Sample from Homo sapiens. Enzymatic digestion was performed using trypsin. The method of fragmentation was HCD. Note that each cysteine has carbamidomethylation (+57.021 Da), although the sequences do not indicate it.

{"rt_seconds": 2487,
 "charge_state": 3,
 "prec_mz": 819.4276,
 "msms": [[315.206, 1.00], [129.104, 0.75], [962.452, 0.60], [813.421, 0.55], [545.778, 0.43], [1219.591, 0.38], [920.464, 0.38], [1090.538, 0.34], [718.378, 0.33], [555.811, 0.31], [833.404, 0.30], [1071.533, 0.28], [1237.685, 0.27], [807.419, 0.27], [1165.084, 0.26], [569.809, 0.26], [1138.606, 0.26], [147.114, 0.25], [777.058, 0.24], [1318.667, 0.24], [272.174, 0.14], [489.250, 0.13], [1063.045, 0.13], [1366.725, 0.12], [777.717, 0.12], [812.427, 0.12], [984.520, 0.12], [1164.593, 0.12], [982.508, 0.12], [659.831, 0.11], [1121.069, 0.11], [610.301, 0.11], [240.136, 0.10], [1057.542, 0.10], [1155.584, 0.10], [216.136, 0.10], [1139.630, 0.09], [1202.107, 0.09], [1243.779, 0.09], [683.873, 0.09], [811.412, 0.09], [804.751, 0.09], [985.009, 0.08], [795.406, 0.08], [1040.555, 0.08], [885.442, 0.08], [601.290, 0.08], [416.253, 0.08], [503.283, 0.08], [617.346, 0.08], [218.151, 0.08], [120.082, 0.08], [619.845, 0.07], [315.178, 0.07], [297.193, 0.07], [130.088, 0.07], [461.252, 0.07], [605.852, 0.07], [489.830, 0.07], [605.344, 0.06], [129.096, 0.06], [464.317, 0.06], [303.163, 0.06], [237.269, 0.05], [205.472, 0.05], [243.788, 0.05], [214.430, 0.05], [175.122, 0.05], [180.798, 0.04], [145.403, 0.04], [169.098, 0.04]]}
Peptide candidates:
1. KSSWKAFFGVVEKEDSQSTPAK - 99%
Mods: none
Theoretical neutral mass: 2455.2383 Da
Matched intensity: 74%
Cleavages seen: 18 of 21
Source protein: Apoptosis facilitator Bcl-2-like protein 14 (BCL2L14, Q9BZR8)
Position in protein: 90-111
Residues the ladder does not order: A6-F7, G9-V10, S16-Q17
Peak labels:
ion	m/z
y1	147.114
y2	218.151
y3	315.206
y4	416.253
y5	503.283
y7	718.378
y8	833.404
y9	962.452
y10	1090.538
y10++	545.778
y11	1219.591
y11++	610.301
y12	1318.667
y12++	659.831
y15++	811.412
y17++	920.464
y18++	984.520
y20++	1121.069
y21++	1164.593
b2	216.136
b3	303.163
b4	489.250
b5	617.346
b8	982.508
b10	1138.606
b10++	569.809
b11	1237.685
b12	1366.725
b12++	683.873
b14++	812.427
b19++	1071.533
b21++	1155.584
y1-H2O	129.104
y1-NH3	130.088
y3-H2O	297.193
y11-H2O++	601.290
a4	461.252
prec-H2O+++	813.421
internal PA	169.098
immonium F	120.082